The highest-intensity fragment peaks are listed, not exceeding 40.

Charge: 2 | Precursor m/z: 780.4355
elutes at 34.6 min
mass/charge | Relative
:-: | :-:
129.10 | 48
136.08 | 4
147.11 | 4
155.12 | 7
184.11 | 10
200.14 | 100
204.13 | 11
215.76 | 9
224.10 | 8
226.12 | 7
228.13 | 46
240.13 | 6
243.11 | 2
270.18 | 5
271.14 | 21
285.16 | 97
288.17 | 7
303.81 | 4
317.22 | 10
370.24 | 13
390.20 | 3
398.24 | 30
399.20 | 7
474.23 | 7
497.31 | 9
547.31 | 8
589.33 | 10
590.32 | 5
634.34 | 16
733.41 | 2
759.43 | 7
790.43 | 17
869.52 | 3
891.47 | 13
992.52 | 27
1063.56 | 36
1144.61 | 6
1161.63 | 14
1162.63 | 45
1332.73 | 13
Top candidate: (cam)-AVGIVATTGVSTEIGK [0.70]
Measured neutral mass: 1558.856 Da
Fragment assignments:
- y1, 147.11
- y2, 204.13
- y3, 317.22
- y5, 547.31
- y6, 634.34
- y7, 733.41
- y8, 790.43
- y9, 891.47
- y10, 992.52
- y11, 1063.56
- y12, 1162.63
- y14, 1332.73
- b2, 228.13
- b3, 285.16
- b4, 398.24
- b5, 497.31
- y1-H2O, 129.10
- y12-H2O, 1144.61
- a2, 200.14
- a4, 370.24
- VGI internal, 270.18

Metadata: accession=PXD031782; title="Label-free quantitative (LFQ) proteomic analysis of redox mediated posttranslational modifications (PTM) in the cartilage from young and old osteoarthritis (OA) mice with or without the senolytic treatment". The biological material was derived from Mus musculus. Experimental condition: strain: C57BL/6; material: knee joint cartilage; health: osteoarthritis (anterior cruciate ligament transection). The protease used was trypsin. The instrument was Q Exactive HF.